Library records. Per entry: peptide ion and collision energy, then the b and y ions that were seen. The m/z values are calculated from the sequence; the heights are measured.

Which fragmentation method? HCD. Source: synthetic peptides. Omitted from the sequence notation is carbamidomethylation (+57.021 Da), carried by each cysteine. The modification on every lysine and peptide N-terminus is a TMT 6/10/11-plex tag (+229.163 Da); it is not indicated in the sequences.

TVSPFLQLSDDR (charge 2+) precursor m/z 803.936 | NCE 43
175.119 92 y1
290.146 100 y2
331.218 68 b1
405.173 5 y3
430.286 31 b2
492.205 5 y4
517.318 36 b3
605.289 5 y5
614.371 1 b4
761.440 24 b5
874.524 7 b6
993.500 2 y8
1002.582 3 b7
1090.553 7 y9
1177.585 4 y10
1276.653 2 y11

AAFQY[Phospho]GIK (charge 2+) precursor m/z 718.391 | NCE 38
301.207 95 b1
372.244 100 b2
376.276 100 y1
489.360 14 y2
519.313 52 b3
546.381 42 y3
647.371 49 b4
789.411 25 y4
890.401 15 b5
917.469 3 y5
947.423 21 b6
1060.507 14 b7
1064.538 18 y6
1135.575 15 y7

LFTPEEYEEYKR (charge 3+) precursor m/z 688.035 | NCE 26
175.119 30 y1
343.254 40 b1
348.224 35 y3 2+
412.745 76 y4 2+
490.323 15 b2
558.798 100 y6 2+
591.370 35 b3
623.319 63 y7 2+
736.367 49 y9 2+
786.891 24 y10 2+
817.466 37 b5
860.425 92 y11 2+
944.493 46 b11 2+
946.508 65 b6
1109.572 8 b7
1238.614 23 b8
1367.657 14 b9
1471.727 7 y9

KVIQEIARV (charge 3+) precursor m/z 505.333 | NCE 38
294.218 29 b1 2+
343.752 33 b2 2+
400.294 29 b3 2+
458.309 19 y4
464.323 33 b4 2+
528.845 100 b5 2+
585.387 33 b6 2+
620.905 29 b7 2+
715.410 19 y6
828.494 14 y7
927.562 10 y8

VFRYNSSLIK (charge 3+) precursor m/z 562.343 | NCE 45
316.708 15 b3 2+
329.239 46 b1
376.276 100 y1
455.261 4 b5 2+
476.307 27 b2
489.360 65 y2
498.777 5 b6 2+
542.293 23 b7 2+
598.835 12 b8 2+
602.444 21 y3
632.408 4 b3
655.377 6 b9 2+
678.896 3 y9 2+
689.476 16 y4
776.508 12 y5
795.471 3 b4
890.551 6 y6
909.514 3 b5
996.546 4 b6
1053.614 7 y7
1083.578 12 b7
1196.662 7 b8
1309.747 2 b9